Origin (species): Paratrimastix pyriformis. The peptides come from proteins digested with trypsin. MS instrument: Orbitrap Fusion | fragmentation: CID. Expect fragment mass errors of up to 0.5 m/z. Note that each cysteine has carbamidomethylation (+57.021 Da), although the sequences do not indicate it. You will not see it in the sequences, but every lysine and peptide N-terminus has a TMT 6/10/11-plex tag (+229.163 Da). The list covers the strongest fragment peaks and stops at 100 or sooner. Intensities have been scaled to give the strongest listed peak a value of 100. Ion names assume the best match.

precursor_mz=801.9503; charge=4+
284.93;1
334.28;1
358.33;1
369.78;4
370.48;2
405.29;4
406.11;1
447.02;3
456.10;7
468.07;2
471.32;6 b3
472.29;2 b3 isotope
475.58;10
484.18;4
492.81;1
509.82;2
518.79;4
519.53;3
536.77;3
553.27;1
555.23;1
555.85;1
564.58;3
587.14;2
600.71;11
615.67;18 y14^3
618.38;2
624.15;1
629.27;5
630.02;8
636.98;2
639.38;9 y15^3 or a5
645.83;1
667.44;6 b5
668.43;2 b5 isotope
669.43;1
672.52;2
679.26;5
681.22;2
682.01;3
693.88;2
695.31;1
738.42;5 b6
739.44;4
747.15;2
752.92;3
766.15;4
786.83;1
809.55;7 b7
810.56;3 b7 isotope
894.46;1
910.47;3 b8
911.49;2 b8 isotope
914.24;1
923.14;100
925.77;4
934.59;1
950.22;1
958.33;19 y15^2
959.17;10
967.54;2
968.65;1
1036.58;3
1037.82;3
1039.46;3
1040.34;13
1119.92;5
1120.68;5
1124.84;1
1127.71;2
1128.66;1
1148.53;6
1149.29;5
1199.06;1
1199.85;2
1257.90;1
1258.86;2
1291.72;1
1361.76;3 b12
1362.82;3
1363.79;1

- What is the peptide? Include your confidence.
  GALPVAATGCYAPENFVPLLPAKPHR
Confidence: very high, 99%
Alternative assignments: none